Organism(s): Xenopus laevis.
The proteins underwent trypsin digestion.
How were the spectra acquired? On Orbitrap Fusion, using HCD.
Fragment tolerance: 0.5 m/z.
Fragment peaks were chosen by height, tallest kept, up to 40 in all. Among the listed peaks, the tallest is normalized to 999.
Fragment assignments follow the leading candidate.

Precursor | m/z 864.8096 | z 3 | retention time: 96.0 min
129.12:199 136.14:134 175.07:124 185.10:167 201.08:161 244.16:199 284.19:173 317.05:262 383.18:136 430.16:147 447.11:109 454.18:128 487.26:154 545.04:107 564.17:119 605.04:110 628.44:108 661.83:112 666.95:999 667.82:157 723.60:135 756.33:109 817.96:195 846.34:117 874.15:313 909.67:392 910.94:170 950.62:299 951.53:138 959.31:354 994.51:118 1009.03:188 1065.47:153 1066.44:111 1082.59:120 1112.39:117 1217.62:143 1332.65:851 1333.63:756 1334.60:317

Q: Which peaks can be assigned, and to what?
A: y1 +R (175.07); y3 +AA (317.05); y5 +AV (487.26); y5^2 (244.16); y10 (1065.47); y13 +PAV (1332.65); y13^2 (666.95); y14^2 +L (723.60); y17^2 +LST (874.15); y18^2 +A (909.67); y19^2 +V (959.31); y20^2 +V (1009.03); y21^2 +F (1082.59); b2 +IS (201.08); b4 +ND (430.16); b8 (846.34); y12-H2O (1217.62); y9 or y19-NH3^2 (950.62); y10 isotope (1066.44); y13 isotope (1333.63)

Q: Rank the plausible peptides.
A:
1. ISNDFVVALSTLPAVDHQVVAVAAR (prob. 99%)

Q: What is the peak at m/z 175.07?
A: The ion y1 gives the peak at m/z 175.07; it corresponds to the last residue (R), charge 1+.

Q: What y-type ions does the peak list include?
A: y1, y3, y5, y10, y13, y14, y17, y18, y19, y20 and y21.

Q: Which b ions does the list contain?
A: b2, b4 and b8.